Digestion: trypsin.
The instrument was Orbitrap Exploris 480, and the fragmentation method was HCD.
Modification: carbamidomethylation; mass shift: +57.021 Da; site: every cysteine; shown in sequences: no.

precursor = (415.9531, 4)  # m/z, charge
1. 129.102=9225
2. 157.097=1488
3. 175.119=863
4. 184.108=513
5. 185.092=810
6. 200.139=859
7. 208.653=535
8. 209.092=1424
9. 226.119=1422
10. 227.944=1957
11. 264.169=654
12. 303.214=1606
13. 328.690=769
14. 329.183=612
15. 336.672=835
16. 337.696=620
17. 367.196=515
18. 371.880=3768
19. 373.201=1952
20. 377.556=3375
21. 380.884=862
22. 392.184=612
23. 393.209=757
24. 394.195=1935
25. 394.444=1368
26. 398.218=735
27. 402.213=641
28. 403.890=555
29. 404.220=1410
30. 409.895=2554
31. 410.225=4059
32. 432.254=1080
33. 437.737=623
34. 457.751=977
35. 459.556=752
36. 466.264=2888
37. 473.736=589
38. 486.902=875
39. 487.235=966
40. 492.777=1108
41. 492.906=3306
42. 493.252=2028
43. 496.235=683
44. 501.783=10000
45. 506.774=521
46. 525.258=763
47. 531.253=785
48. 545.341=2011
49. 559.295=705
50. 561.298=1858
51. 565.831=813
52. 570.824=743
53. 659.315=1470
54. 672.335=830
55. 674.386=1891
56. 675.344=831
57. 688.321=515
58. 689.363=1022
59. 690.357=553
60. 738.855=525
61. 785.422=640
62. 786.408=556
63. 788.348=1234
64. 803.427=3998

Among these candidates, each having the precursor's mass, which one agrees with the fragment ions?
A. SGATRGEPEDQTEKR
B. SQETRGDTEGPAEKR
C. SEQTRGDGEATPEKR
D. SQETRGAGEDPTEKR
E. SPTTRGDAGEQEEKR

Candidate E: SPTTRGDAGEQEEKR. Ion matches (b and y): 6 for A, 8 for B, 6 for C, 8 for D and 12 for E.

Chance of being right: 0.99
Peak identities:
492.906,y13+++
394.195,y14++++
561.298,y4
303.214,y2
157.097,a2
394.444,y14++++ M+1
432.254,y3
689.363,y5
175.119,y1
336.672,y5-NH3++
672.335,y5-NH3
185.092,b2
531.253,y9++
525.258,y14+++
496.235,b14+++
473.736,y8++
738.855,y13++